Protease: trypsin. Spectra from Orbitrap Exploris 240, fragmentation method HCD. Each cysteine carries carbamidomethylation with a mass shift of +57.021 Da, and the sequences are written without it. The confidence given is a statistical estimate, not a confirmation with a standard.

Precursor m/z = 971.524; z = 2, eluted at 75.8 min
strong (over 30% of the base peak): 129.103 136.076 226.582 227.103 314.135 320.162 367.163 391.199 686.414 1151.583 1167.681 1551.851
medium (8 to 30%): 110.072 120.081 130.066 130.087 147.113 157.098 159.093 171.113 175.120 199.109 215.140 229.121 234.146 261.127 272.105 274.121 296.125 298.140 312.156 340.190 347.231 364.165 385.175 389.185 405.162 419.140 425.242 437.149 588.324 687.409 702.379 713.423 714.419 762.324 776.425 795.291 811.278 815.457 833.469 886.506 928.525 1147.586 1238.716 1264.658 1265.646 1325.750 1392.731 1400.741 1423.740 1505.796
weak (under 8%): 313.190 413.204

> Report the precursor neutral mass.
1941.033 Da [(m/z − 1.00728) × 2].

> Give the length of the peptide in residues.
18 amino acid residues.

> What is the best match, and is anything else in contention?
  [+43.0058]-LYAPESAPALALNAQIEK | 0.90

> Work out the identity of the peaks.
129.103	a1
130.087	y1-NH3
136.076	Y immonium
147.113	y1
157.098	b1
199.109	internal PE-CO
227.103	internal PE
296.125	internal PES-H2O
298.140	internal APE
313.190	internal AQI
314.135	internal PES
320.162	b2
385.175	internal APES
391.199	b3
702.379	y6
776.425	y15++
815.457	y7
886.506	y8
1167.681	y11
1238.716	y12
1325.750	y13
1551.851	y15

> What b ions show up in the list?
b1, b2 and b3.

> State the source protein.
Photosystem I reaction center subunit III, chloroplastic (PSAF, Q9SHE8), residues 98 to 115 (not unique: other genes encoding it, 1).

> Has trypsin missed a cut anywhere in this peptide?
The peptide contains none.

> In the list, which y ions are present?
y1, y6, y7, y8, y11, y12, y13 and y15.